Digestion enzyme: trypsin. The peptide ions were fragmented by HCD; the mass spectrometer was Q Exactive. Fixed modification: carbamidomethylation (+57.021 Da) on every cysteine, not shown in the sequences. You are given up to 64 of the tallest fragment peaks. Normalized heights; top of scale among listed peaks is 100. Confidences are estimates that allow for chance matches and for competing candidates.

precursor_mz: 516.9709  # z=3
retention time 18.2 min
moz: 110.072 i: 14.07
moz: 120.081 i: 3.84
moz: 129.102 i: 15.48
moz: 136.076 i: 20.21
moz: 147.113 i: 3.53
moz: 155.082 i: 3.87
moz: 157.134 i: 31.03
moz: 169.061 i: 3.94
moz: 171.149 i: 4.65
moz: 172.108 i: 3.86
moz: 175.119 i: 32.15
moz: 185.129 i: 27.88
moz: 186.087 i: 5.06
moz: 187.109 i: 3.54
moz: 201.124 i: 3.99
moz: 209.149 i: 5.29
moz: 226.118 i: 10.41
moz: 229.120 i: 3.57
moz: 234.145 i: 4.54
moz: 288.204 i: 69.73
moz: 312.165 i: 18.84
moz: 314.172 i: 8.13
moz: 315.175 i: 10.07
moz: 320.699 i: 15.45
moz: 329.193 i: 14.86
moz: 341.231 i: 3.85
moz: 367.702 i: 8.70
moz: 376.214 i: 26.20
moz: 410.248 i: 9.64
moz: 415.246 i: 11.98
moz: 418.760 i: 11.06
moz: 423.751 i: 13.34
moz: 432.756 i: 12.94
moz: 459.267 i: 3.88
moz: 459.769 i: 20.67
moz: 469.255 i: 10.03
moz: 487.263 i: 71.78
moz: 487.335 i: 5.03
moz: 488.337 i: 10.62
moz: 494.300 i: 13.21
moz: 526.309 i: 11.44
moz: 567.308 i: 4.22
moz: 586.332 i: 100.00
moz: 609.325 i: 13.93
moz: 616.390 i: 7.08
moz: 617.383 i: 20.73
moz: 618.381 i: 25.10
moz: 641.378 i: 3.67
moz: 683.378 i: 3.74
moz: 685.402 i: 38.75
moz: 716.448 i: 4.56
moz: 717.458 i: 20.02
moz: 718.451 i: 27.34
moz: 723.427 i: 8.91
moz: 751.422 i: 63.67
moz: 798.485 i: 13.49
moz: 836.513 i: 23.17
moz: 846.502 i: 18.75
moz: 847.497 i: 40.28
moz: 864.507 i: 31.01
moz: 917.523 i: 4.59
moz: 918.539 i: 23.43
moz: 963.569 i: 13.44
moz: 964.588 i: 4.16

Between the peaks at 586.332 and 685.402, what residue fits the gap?
They sit 99.070 apart, and that matches valine (V) (residue mass 99.068).

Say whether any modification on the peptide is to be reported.
No, none to report.

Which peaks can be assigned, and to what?
155.082 -> int GP; 157.134 -> a2; 175.119 -> y1; 185.129 -> b2; 186.087 -> int QG; 226.118 -> int PQ; 312.165 -> y3-NH3; 329.193 -> y3; 341.231 -> b3; 367.702 -> b7-NH3++; 376.214 -> b7++; 423.751 -> b8-H2O++; 432.756 -> b8++; 469.255 -> y5-H2O; 487.263 -> y5; 526.309 -> b5; 586.332 -> y6; 685.402 -> y7; 723.427 -> a7; 751.422 -> b7; 798.485 -> y8; 836.513 -> a8; 846.502 -> b8-H2O; 864.507 -> b8; 963.569 -> b9

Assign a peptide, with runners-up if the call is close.
* ALRQGPQIVVGTPGR, probability 99%